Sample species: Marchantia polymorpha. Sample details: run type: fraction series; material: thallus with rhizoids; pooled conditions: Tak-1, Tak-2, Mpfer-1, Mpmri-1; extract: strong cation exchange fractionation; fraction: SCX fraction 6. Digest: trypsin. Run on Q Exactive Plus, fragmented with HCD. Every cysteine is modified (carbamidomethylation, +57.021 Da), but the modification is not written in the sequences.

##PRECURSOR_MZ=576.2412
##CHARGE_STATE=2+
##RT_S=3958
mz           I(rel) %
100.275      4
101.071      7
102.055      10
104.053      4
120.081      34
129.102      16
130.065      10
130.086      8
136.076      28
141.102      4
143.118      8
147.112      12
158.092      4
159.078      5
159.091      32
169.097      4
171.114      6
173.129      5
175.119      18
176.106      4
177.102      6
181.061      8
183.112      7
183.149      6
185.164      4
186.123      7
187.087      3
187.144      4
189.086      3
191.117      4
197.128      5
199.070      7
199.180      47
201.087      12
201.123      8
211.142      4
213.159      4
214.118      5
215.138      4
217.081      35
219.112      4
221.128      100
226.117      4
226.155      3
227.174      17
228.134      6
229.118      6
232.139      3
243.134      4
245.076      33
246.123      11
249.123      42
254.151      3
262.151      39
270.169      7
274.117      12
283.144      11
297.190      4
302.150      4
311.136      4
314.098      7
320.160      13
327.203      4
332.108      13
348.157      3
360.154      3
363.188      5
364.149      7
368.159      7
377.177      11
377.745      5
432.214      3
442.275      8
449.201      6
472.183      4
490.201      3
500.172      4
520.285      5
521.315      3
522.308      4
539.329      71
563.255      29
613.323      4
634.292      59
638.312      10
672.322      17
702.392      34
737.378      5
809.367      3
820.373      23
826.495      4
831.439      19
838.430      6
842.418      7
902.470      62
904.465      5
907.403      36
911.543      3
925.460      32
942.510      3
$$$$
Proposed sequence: DESWAWDSR, probability 0.99
Modifications: none
Calculated mass: 1150.4680 Da
Mass error: -0.1 ppm
Matched intensity: 28%
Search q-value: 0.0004
Species: Marchantia polymorpha
Neutral mass: 1150.468 Da
Order not fixed by the main ion series: D1-E2
Annotation:
- 102.055: immonium E
- 158.092: y1-NH3+
- 159.091: immonium W
- 175.119: y1+
- 217.081: a2+
- 245.076: b2+
- 262.151: y2+
- 314.098: b3-H2O+
- 332.108: b3+
- 360.154: y3-NH3+
- 377.177: y3+
- 500.172: b4-H2O+
- 563.255: y4+
- 634.292: y5+
- 820.373: y6+
- 907.403: y7+